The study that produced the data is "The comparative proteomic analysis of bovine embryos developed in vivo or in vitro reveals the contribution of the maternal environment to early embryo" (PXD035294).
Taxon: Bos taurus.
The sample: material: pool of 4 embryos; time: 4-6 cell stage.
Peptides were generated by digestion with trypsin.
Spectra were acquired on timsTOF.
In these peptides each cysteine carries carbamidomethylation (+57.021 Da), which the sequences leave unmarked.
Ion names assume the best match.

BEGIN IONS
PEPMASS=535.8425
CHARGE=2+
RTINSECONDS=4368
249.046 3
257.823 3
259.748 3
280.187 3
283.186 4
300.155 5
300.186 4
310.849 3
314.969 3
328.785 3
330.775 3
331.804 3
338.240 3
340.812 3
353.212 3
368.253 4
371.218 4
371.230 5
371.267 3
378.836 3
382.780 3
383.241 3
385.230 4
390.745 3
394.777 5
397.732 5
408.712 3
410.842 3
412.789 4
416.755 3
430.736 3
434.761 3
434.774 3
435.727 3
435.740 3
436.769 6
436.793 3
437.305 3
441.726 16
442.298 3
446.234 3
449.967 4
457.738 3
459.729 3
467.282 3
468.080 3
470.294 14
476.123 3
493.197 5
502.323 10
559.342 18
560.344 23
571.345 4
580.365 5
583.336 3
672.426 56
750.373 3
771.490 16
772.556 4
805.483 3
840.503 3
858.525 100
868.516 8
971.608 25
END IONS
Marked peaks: 502.323 y4, 559.342 y5, 672.426 y6, 771.490 y7, 858.525 y8, 971.608 y9, 371.230 y3-H2O, 300.155 internal-GLE
Putative IDs:
1. VLSVIGLELK - 0.99
Mods: none
Formula: C50H91N11O14
Monoisotopic mass: 1069.6747 Da
Error: -4.0 ppm
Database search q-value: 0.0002
Source protein: Dolichyl pyrophosphate Glc1Man9GlcNAc2 alpha-1,3-glucosyltransferase (ALG8, Q0P5D9)
Measured neutral mass: 1069.670 Da
Residues the ladder does not order: L7-K10